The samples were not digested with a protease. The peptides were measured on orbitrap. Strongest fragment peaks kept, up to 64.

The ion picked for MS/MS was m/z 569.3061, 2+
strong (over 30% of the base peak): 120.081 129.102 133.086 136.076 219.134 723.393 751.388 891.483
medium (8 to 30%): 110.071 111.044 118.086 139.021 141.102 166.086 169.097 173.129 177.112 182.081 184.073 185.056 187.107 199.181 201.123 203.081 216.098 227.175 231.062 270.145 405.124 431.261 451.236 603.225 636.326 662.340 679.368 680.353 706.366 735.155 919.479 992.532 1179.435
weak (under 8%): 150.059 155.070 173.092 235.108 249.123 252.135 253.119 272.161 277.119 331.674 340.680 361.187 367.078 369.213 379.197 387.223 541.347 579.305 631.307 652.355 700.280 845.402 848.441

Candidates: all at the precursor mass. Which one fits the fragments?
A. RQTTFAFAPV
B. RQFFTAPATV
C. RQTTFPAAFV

Answer B: RQFFTAPATV. A count of matched b and y ions gives 1 for A, 9 for B and 1 for C.

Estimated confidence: 0.99
Interpreted peaks: 118.086 y1, 120.081 imm(F), 201.123 y2-H2O, 219.134 y2, 252.135 TAP-H2O internal, 270.145 TAP internal, 272.161 y3-H2O, 331.674 b5-H2O++, 340.680 b5++, 369.213 y4-H2O, 387.223 y4, 451.236 b8-H2O++, 579.305 b4, 652.355 a5, 662.340 b5-H2O, 680.353 b5, 723.393 a6, 751.388 b6, 848.441 b7, 891.483 a8, 919.479 b8